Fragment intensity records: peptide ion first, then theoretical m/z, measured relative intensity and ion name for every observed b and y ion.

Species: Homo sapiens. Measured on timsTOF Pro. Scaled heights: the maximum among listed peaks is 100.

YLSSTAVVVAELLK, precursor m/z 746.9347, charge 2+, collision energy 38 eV
> mz 277.155 intens 93.26 "b2"
> mz 364.187 intens 33.13 "b3"
> mz 373.281 intens 49.07 "y3"
> mz 502.324 intens 38.65 "y4"
> mz 552.266 intens 49.07 "b5"
> mz 573.361 intens 44.17 "y5"
> mz 623.304 intens 46.02 "b6"
> mz 672.429 intens 77.29 "y6"
> mz 771.497 intens 50.93 "y7"
> mz 870.566 intens 62.60 "y8"
> mz 941.603 intens 100.00 "y9"
> mz 1042.651 intens 54.00 "y10"
> mz 1216.715 intens 60.74 "y12"

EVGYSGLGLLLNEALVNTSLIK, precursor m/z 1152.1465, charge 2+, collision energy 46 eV
> mz 561.361 intens 64.40 "y5"
> mz 675.404 intens 94.24 "y6"
> mz 706.341 intens 86.52 "b7"
> mz 774.472 intens 58.64 "y7"
> mz 876.446 intens 59.62 "b9"
> mz 887.556 intens 39.43 "y8"
> mz 958.593 intens 39.43 "y9"
> mz 989.530 intens 60.60 "b10"
> mz 1201.679 intens 100.00 "y11"
> mz 1314.763 intens 86.52 "y12"

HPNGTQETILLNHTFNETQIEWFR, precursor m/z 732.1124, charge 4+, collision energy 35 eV
> mz 235.119 intens 53.71 "b2"
> mz 318.148 intens 34.01 "b6++"
> mz 382.670 intens 43.85 "b7++"
> mz 433.194 intens 35.25 "b8++"
> mz 439.730 intens 70.07 "y6++"
> mz 507.231 intens 42.63 "b5"
> mz 508.267 intens 100.00 "y3"
> mz 546.278 intens 50.83 "b10++"
> mz 602.820 intens 54.10 "b11++"
> mz 635.290 intens 21.72 "b6"
> mz 637.309 intens 70.51 "y4"
> mz 685.330 intens 32.79 "y10++"
> mz 728.371 intens 48.36 "b13++"
> mz 750.393 intens 55.76 "y5"
> mz 764.332 intens 35.64 "b7"
> mz 778.894 intens 3.69 "b14++"
> mz 804.384 intens 38.94 "y12++"
> mz 852.429 intens 33.62 "b15++"
> mz 861.405 intens 60.64 "y13++"
> mz 865.380 intens 58.59 "b8"
> mz 878.452 intens 98.34 "y6"
> mz 909.450 intens 31.96 "b16++"
> mz 917.947 intens 38.94 "y14++"
> mz 973.971 intens 40.58 "b17++"
> mz 974.489 intens 66.41 "y15++"
> mz 978.464 intens 20.90 "b9"
> mz 979.500 intens 52.05 "y7"
> mz 1024.495 intens 29.10 "b18++"
> mz 1031.031 intens 45.90 "y16++"
> mz 1081.555 intens 3.69 "y17++"
> mz 1088.525 intens 25.42 "b19++"
> mz 1091.548 intens 37.30 "b10"
> mz 1146.076 intens 33.20 "y18++"
> mz 1222.585 intens 33.20 "y9"
> mz 1369.654 intens 29.91 "y10"

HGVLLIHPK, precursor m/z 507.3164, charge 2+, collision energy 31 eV
> mz 244.166 intens 42.14 "y2"
> mz 294.156 intens 44.02 "b3"
> mz 407.240 intens 70.46 "b4"
> mz 520.324 intens 50.93 "b5"
> mz 607.393 intens 74.22 "y5"
> mz 633.408 intens 100.00 "b6"
> mz 720.477 intens 48.44 "y6"
> mz 770.467 intens 67.29 "b7"
> mz 819.545 intens 25.78 "y7"
> mz 876.567 intens 55.32 "y8"

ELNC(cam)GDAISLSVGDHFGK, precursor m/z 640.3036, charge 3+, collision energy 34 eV
> mz 351.203 intens 81.74 "y3"
> mz 357.177 intens 83.79 "b3"
> mz 380.193 intens 57.42 "y7++"
> mz 480.251 intens 58.11 "y9++"
> mz 488.262 intens 70.95 "y4"
> mz 517.208 intens 56.10 "b4"
> mz 603.289 intens 51.37 "y5"
> mz 660.310 intens 64.21 "y6"
> mz 689.256 intens 100.00 "b6"
> mz 759.378 intens 22.97 "y7"
> mz 760.293 intens 30.40 "b7"
> mz 781.867 intens 77.05 "y15++"
> mz 846.410 intens 100.00 "y8"
> mz 873.377 intens 25.68 "b8"
> mz 959.495 intens 65.53 "y9"
> mz 1046.526 intens 56.74 "y10"
> mz 1159.611 intens 92.58 "y11"
> mz 1402.696 intens 64.21 "y14"

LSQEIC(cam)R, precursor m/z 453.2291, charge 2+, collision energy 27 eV
> mz 335.150 intens 100.00 "y2"
> mz 448.234 intens 30.66 "y3"
> mz 458.225 intens 40.58 "b4"
> mz 577.276 intens 45.29 "y4"
> mz 705.335 intens 33.96 "y5"
> mz 792.367 intens 29.71 "y6"

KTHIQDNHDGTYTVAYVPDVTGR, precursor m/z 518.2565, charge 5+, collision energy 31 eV
> mz 322.672 intens 67.77 "y6++"
> mz 333.188 intens 25.24 "y3"
> mz 432.257 intens 57.96 "y4"
> mz 480.293 intens 47.19 "b4"
> mz 547.283 intens 45.34 "y5"
> mz 573.768 intens 28.03 "b10++"
> mz 608.352 intens 29.44 "b5"
> mz 624.292 intens 33.18 "b11++"
> mz 644.336 intens 100.00 "y6"
> mz 705.823 intens 40.65 "b12++"
> mz 723.378 intens 18.23 "b6"
> mz 743.405 intens 26.17 "y7"
> mz 749.880 intens 10.75 "y14++"
> mz 756.347 intens 42.07 "b13++"
> mz 837.421 intens 40.65 "b7"
> mz 841.400 intens 33.64 "b15++"